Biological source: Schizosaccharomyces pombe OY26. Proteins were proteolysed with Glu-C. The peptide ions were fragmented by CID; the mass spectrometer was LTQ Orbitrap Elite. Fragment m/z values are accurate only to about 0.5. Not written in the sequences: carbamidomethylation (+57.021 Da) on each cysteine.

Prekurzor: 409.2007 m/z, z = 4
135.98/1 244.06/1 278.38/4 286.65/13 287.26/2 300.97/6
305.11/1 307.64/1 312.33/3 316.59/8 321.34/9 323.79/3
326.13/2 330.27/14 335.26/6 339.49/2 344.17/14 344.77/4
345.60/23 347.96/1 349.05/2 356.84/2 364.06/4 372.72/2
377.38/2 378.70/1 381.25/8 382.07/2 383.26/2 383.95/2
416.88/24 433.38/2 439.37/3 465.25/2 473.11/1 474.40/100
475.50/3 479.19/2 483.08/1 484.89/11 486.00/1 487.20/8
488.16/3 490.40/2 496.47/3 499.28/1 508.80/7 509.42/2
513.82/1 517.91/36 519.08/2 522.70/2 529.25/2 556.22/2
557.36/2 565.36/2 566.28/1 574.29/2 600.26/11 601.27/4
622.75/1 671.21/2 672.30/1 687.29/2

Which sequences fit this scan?
1) YHADLSDADRITKE, secure, 99%

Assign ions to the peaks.
a3 or b6++ = 344.17 | y9+++ = 345.60 | y6++ = 381.25 | y7++ = 416.88 | y8++ = 474.40 | b4 = 487.20 | b4 iso1 = 488.16 | y9++ = 517.91 | y10++ = 574.29 | b5 = 600.26 | b5 iso1 = 601.27

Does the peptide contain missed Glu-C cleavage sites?
There are none.